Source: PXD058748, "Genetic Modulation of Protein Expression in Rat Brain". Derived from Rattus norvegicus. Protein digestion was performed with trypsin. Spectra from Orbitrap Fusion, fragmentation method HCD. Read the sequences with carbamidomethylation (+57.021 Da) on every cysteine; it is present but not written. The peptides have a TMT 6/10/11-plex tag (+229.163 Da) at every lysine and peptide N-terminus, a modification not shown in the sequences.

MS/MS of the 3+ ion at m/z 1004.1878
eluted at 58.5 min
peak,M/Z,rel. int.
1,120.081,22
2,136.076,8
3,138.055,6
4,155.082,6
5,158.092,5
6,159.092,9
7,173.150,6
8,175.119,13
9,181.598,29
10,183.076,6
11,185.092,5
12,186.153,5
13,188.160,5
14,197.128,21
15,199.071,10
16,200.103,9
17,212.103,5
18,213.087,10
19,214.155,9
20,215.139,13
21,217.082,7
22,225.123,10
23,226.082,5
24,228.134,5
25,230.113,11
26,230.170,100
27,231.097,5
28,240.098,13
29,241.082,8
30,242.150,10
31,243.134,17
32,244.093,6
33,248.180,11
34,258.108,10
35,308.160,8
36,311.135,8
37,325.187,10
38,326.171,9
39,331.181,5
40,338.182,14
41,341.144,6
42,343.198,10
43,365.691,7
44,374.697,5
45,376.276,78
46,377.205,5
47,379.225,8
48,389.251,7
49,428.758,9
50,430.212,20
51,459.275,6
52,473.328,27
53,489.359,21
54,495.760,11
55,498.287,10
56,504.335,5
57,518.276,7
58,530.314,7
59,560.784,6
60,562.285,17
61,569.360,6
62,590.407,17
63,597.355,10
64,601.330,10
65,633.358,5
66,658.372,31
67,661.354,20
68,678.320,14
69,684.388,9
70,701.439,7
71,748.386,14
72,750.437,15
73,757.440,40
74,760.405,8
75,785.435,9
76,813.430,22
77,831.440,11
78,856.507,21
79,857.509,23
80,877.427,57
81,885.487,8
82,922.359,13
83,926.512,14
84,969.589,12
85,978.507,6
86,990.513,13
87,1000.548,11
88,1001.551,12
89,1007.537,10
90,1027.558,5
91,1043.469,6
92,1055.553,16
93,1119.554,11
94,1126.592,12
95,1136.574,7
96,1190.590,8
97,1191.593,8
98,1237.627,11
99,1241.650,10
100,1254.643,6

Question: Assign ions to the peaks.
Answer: 376.28 (y1 +K); 489.36 (y2 +L); 590.41 (y3 +T); 750.44 (y4 +C); 1007.54 (y6 +EQ); 1136.57 (y7 +E); 1237.63 (y8 +T); 377.21 (b1 +M(ox)); 562.29 (b3 +GQ); 661.35 (b4 +V); 748.39 (b5 +S); 877.43 (b6 +E); 990.51 (b7 +L); 1119.55 (b8 +E); 1190.59 (b9 +A); 495.76 (y6-NH3++); 498.29 (b3-CH4SO); 597.36 (b4-CH4SO); 684.39 (b5-CH4SO); 813.43 (b6-CH4SO); 926.51 (b7-CH4SO); 1055.55 (b8-CH4SO); 1126.59 (b9-CH4SO); 633.36 (a4); 325.19 (int QLT-H2O); 343.20 (int QLT); 230.17 (whole tag); 1191.59 (b9 isotope)

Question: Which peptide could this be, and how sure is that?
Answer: M(ox)GQVSELEAQLTQLTEEQCTLK
Chance of being right: 99%

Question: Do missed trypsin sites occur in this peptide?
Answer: The peptide contains none.

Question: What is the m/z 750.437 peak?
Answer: The signal at m/z 750.437 corresponds to y4, namely the last 4 residues (CTLK), charge 1+.

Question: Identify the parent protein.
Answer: Golgin subfamily A member 4 (Golga4, Q5U4E6), residues 1309 to 1330.

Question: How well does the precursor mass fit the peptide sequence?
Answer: Against the calculated m/z of 1004.1874, the error is +0.4 ppm.